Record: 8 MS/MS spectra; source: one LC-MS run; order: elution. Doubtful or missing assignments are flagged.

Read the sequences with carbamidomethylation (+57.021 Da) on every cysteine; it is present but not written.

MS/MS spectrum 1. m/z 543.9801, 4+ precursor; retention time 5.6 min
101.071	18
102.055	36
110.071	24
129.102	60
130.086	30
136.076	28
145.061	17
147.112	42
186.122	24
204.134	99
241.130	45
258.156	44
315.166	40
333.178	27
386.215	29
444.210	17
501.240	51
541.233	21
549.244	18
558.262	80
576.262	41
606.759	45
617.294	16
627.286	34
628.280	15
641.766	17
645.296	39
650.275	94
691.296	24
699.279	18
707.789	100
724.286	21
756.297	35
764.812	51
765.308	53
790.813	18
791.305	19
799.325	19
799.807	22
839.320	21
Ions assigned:
147.112,y1
204.134,y2
333.178,y3
576.262,y5
691.296,y6
549.244,y9++
606.759,y10++
650.275,y11++
707.789,y12++
764.812,y13++
258.156,b2
386.215,b3
501.240,b4
558.262,b5
645.296,b6
799.325,b14++
129.102,y1-H2O
130.086,y1-NH3
186.122,y2-H2O
315.166,y3-H2O
444.210,y4-H2O
641.766,y11-NH3++
699.279,y12-NH3++
756.297,y13-NH3++
799.807,y14-NH3++
241.130,b2-NH3
541.233,b5-NH3
627.286,b6-H2O
790.813,b14-NH3++
145.061,internal GS
101.071,imm Q
102.055,imm E
136.076,imm Y
765.308,y13++ M+1
Best match: TRQN(+0.98)GSNDSDRYSDNEEGK (probable, 95%); else TRQ(+0.98)NGSNDSDRYSDNEEGK (unlikely, 5%)
The doubt is over which residue is modified.

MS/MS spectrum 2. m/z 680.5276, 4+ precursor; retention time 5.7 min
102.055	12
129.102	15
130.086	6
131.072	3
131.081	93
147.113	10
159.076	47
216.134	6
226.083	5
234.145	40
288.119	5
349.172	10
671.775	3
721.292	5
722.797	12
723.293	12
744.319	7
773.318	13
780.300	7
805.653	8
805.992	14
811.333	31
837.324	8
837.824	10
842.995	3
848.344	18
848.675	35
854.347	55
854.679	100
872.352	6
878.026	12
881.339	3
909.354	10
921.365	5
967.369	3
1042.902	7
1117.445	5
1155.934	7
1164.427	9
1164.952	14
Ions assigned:
147.113,y1
234.145,y2
349.172,y3
722.797,y12++
837.324,y14++
909.354,y16++
773.318,y20+++
811.333,y21+++
854.347,y22+++
878.026,y23+++
159.076,b2
288.119,b3
129.102,y1-H2O
130.086,y1-NH3
216.134,y2-H2O
131.081,a2
102.055,imm E
723.293,y12++ M+1
837.824,y14++ M+1
854.679,y22+++ M+1
Best match: SAENTRQN(+0.98)GSNDSDRYSDNEEDSK (likely, 65%); else SAENTRQNGSN(+0.98)DSDRYSDNEEDSK (unlikely, 15%); else SAEN(+0.98)TRQNGSNDSDRYSDNEEDSK (unlikely, 10%); else SAENTRQ(+0.98)NGSNDSDRYSDNEEDSK (unlikely, 10%)
The doubt is over which residue is modified.

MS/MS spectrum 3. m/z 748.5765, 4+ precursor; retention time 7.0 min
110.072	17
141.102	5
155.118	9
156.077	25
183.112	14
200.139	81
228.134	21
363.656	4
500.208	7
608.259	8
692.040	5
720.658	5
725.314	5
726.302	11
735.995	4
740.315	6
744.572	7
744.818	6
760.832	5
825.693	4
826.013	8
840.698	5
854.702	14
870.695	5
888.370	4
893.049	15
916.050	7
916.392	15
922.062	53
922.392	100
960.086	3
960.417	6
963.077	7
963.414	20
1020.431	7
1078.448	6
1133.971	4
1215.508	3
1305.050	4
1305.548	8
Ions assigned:
156.077,y1
500.208,y5
726.302,y7
363.656,y7++
1078.448,y11
1215.508,y12
608.259,y12++
725.314,y14++
760.832,y15++
720.658,y21+++
825.693,y24+++
854.702,y25+++
893.049,y26+++
922.062,y27+++
228.134,b2
916.392,y18-H2O++
200.139,a2
110.072,imm H
922.392,y27+++ M+1
Best match: NLSDSGEEPRGEAEAPHHGTGHPESAGEH (probable, 90%)

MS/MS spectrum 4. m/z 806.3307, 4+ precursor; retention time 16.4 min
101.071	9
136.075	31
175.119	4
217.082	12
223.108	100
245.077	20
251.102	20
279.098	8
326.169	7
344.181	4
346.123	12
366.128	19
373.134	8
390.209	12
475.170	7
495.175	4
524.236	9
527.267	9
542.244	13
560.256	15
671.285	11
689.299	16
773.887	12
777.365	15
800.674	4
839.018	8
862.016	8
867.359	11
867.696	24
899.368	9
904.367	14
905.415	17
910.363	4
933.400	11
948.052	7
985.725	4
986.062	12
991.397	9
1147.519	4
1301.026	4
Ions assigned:
175.119,y1
390.209,y3
527.267,y4
777.365,y6
905.415,y7
1147.519,y9
867.359,y21+++
991.397,y24+++
251.102,b2
366.128,b3
495.175,b4
223.108,a2
217.082,internal DE-CO
245.077,internal DE
279.098,internal YD
373.134,internal DEQ
101.071,imm Q
136.075,imm Y
867.696,y21+++ M+1
Best match: SYDEQSNYDQQHDSYSQNQQSYHSQR (probable, 90%)

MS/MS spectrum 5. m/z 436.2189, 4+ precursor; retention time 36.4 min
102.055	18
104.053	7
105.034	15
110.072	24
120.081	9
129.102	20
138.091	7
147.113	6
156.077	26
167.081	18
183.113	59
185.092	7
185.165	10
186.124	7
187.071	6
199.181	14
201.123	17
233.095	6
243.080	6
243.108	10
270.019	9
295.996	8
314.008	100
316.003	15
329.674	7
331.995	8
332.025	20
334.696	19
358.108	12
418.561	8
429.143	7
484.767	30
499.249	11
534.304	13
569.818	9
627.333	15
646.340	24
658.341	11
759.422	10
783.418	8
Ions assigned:
156.077,y1
243.108,y2
334.696,y6++
783.418,y7
484.767,y9++
534.304,y10++
569.818,y11++
627.333,y12++
418.561,y12+++
102.055,a1
201.123,a2
104.053,imm M
110.072,imm H
Best match: EVEMDAVGKDGRVISH (confident, 99%)

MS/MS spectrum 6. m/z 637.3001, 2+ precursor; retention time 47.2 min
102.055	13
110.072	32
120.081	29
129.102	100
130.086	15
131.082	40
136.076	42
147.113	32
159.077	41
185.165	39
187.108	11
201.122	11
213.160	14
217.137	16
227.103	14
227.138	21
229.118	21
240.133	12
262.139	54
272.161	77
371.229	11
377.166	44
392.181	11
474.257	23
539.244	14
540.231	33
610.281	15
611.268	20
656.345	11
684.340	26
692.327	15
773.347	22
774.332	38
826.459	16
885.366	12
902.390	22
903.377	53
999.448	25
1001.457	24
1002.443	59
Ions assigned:
147.113,y1
262.139,y2
377.166,y3
540.231,y4
611.268,y5
774.332,y6
903.377,y7
1002.443,y8
159.077,b2
272.161,b3
371.229,b4
129.102,y1-H2O
130.086,y1-NH3
885.366,y7-H2O
131.082,a2
185.165,internal IV-CO
201.122,internal VE-CO
213.160,internal IV
229.118,internal VE
392.181,internal VEY
102.055,imm E
136.076,imm Y
Best match: SAIVEYAYN(+0.98)DK (confident, 99%)

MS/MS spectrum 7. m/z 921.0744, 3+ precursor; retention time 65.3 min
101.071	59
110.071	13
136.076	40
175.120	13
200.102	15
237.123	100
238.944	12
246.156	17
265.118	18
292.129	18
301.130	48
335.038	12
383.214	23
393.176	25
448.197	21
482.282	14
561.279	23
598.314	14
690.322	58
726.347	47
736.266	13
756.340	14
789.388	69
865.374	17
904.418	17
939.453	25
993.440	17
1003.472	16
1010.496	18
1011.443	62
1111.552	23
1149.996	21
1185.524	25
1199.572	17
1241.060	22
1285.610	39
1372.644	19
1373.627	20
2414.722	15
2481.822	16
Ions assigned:
175.120,y1
246.156,y2
383.214,y3
482.282,y4
726.347,y6
939.453,y8
1010.496,y9
1111.552,y10
1285.610,y12
1372.644,y13
865.374,y17++
265.118,b2
393.176,b3
237.123,a2
200.102,internal QA
292.129,internal YQ
101.071,imm Q
110.071,imm H
136.076,imm Y
Best match: TYQANYGFSNDGASSSTANVEDVHAR (confident, 99%)

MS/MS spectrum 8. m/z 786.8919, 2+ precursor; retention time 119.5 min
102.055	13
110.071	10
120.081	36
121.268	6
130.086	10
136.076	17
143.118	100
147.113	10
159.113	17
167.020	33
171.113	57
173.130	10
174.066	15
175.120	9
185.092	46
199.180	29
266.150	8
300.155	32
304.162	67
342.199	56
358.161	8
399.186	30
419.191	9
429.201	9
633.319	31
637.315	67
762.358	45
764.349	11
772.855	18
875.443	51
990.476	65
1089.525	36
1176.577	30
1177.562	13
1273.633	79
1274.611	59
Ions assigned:
175.120,y1
304.162,y2
419.191,y3
633.319,y5
762.358,y6
875.443,y7
990.476,y8
1089.525,y9
1176.577,y10
1273.633,y11
637.315,y11++
171.113,b2
300.155,b3
143.118,a2
185.092,internal PS
358.161,internal DLE
399.186,internal PSVD
102.055,imm E
Best match: GIEPSVDLETLDER (confident, 99%)

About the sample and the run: Derived from Homo sapiens. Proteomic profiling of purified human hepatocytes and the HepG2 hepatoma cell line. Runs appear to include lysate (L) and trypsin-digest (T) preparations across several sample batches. Fragmentation was carried out by HCD.